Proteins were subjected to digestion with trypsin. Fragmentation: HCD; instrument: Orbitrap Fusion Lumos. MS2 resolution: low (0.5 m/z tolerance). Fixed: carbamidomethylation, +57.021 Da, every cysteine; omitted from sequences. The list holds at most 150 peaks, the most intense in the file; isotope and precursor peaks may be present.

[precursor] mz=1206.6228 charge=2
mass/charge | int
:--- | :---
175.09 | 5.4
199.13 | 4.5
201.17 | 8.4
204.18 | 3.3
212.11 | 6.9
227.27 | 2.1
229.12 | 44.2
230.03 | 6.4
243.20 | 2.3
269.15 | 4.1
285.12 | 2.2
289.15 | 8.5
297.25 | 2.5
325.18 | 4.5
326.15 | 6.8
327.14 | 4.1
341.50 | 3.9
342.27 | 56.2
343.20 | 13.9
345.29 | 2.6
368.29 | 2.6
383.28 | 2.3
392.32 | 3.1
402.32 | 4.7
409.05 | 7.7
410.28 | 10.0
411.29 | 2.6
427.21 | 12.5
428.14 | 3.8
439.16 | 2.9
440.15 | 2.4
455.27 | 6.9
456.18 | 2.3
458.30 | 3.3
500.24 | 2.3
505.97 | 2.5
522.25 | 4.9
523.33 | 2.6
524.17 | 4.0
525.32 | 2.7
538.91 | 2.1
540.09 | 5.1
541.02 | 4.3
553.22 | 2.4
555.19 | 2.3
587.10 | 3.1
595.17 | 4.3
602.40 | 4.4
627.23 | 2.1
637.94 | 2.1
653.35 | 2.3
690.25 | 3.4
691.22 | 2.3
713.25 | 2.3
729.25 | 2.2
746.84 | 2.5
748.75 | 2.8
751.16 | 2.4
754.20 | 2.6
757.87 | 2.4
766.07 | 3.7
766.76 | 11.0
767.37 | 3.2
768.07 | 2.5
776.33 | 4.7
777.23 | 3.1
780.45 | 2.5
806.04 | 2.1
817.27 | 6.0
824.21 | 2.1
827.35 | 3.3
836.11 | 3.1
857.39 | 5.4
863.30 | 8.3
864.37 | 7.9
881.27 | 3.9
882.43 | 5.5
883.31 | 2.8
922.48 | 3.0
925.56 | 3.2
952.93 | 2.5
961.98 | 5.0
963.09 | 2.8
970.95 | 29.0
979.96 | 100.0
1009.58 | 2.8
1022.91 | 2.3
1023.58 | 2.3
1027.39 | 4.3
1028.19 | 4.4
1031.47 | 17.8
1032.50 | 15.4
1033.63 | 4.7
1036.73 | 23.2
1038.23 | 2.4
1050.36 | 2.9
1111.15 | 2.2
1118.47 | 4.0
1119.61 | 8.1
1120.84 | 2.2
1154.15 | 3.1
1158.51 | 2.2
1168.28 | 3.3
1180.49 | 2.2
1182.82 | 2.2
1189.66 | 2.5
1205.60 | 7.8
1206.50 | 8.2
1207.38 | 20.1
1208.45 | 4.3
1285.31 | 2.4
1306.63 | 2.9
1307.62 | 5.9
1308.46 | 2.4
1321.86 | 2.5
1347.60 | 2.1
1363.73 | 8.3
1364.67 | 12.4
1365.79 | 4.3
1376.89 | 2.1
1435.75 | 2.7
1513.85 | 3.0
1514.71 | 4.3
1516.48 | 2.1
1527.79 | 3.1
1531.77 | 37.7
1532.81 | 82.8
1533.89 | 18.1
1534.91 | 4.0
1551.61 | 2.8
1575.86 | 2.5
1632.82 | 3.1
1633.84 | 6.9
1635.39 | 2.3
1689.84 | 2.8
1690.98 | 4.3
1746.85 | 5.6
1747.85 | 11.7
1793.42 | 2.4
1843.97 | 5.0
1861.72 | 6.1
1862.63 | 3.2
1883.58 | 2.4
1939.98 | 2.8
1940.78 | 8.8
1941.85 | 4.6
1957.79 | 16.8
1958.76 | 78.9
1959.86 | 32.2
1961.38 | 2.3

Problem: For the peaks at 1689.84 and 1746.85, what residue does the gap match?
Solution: The spacing comes out at 57.01. That corresponds to glycine (G), residue mass 57.02.

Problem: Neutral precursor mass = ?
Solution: 2411.231 Da [(m/z − 1.00728) × 2].

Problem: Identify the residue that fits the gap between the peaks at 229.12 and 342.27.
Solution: They sit 113.15 apart, and that matches leucine or isoleucine (L/I) (residue mass 113.08).

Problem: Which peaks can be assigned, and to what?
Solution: 175.09 y1+ +R, 289.15 y2+ +N, 402.32 y3+ +L, 602.40 y5+ +SL, 776.33 y7+ +SS, 1118.47 y11+, 1306.63 y13+ +TS, 1363.73 y14+ +G, 1531.77 y16+ +PA, 766.76 y16++, 1632.82 y17+ +T, 1689.84 y18+ +G, 1746.85 y19+ +G, 1957.79 y21+ +PN, 979.96 y21++, 229.12 b2+ +DL, 342.27 b3+ +I, 455.27 b4+ +L, 780.45 b8+, 1513.85 y16-H2O+, 1514.71 y16-NH3+, 1843.97 y20-NH3+, 1939.98 y21-H2O+, 1940.78 y21-NH3+, 1189.66 b13-H2O+, 1364.67 b15-NH3+, 1532.81 b17-NH3+, 201.17 a2+, 427.21 a4+, 863.30 y8+ or b9-H2O+, 970.95 y21-H2O++ or y21-NH3++, 1031.47 y10+ or b11-H2O+, 456.18 b4+ isotope, 1365.79 b15-NH3+ isotope, 1533.89 b17-NH3+ isotope, 1941.85 y21-NH3+ isotope

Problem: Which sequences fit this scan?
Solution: DLILPNGGTPAGTSSPASSSSLLNR - firm

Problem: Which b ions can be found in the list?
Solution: b2, b3, b4 and b8.

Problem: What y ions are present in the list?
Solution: y1, y2, y3, y5, y7, y11, y13, y14, y16, y17, y18, y19 and y21.

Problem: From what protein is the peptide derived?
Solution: Sorting nexin-30 (SNX30, Q5VWJ9, Homo sapiens), residues 53 to 77.

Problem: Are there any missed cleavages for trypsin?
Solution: None were missed.